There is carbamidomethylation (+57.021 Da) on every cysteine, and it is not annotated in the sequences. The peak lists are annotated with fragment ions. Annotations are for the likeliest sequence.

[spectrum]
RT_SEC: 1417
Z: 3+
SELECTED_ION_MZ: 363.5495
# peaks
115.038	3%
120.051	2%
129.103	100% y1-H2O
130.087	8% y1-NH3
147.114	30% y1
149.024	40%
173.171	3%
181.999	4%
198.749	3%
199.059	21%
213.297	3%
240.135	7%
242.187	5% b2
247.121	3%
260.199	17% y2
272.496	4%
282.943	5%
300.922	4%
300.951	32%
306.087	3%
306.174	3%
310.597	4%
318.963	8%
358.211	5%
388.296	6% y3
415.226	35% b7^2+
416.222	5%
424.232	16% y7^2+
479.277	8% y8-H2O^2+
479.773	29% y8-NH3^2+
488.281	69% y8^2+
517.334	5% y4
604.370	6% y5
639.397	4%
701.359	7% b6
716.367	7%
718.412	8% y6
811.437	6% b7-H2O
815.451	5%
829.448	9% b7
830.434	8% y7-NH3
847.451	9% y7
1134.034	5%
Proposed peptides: {"IKENSEKIK": 0.99}
Precursor error: +2.7 ppm; Matched intensity: 67%; Taxon: Homo sapiens; Precursor neutral mass: 1087.627 Da

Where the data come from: organism=Homo sapiens. Protease used: trypsin. Fragmentation: HCD.